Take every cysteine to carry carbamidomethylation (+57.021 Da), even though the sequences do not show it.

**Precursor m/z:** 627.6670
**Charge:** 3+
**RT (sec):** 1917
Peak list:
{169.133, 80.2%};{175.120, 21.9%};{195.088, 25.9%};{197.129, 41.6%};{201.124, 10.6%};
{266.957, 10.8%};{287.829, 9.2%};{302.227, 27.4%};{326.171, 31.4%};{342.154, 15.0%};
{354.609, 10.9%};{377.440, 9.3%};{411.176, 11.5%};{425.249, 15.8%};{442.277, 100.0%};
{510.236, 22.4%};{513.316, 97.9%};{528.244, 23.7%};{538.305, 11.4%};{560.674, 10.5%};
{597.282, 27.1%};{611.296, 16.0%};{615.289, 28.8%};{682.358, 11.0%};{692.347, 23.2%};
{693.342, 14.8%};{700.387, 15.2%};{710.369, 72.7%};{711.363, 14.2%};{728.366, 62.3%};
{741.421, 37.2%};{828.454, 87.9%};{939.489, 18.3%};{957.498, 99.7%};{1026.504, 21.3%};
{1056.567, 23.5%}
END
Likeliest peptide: GHFSVSIPVESDIAPVAR [0.99]
Mods: none
Molecular formula: C84H133N23O26
Calculated mass: 1879.9792 Da
Mass error: -0.0 ppm
Share of listed intensity explained: 82%
Backbone bonds with an ion: 11 of 17
Residues whose order the peaks leave open: G1-H2, S4-S6, D12-I13, P15-A17
Matched peaks:
  175.120 y1
  442.277 y4
  513.316 y5
  741.421 y7
  828.454 y8
  957.498 y9
  1056.567 y10
  195.088 b2
  342.154 b3
  615.289 b6
  728.366 b7
  425.249 y4-NH3
  939.489 y9-H2O
  411.176 b4-H2O
  510.236 b5-H2O
  597.282 b6-H2O
  710.369 b7-H2O
  711.363 b14-H2O++
  169.133 internal PV-CO
  197.129 internal PV
  201.124 internal SI
  326.171 internal PVE

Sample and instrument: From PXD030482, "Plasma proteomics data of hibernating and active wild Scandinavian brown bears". The sample is from Ursus arctos arctos. Sample conditions: material: blood plasma (EDTA); extract: 50K MWCO filter permeate. The digestion used trypsin. Fragmentation was carried out by HCD, with Q Exactive HF as the instrument.